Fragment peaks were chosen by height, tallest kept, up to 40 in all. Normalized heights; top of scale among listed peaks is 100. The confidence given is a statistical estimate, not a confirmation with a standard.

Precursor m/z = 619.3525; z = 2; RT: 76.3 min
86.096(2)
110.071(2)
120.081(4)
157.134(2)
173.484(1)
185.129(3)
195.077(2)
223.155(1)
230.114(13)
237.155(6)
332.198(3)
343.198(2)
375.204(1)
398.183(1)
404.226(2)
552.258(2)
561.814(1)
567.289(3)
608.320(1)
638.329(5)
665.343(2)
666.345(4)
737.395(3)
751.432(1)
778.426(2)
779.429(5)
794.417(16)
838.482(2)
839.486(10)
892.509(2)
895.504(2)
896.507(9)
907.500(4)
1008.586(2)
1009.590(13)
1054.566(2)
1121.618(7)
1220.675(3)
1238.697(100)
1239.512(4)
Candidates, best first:
* TQLGPPYHILV - 90%
Formula: C59H92N14O15
Monoisotopic mass: 1236.6867 Da
Precursor error: +3.1 ppm
Cleavages seen: 3 of 10
Peak identities:
m/z 86.096: imm(L/I)
m/z 110.071: imm(H)
m/z 230.114: b2
m/z 343.198: b3
m/z 838.482: y7
m/z 895.504: y8
m/z 1008.586: y9
Probably co-isolated: ALFLGVAYGATR [z=2] - b2 185.129, b3 332.198, y4 404.226, y5 567.289, y6 638.329, y7 737.395, y8 794.417, y9 907.500, y10 1054.566

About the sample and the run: Organism(s): Homo sapiens. Experimental condition: run type: fraction series; strain: SK-N-MC expressing HLA-A*02:01; material: cells; health: Ewing sarcoma; treatment: untreated; extract: HLA class I peptides (bb7.2 immunoprecipitation); fraction: 7. Protease: none. The instrument used was Orbitrap Fusion.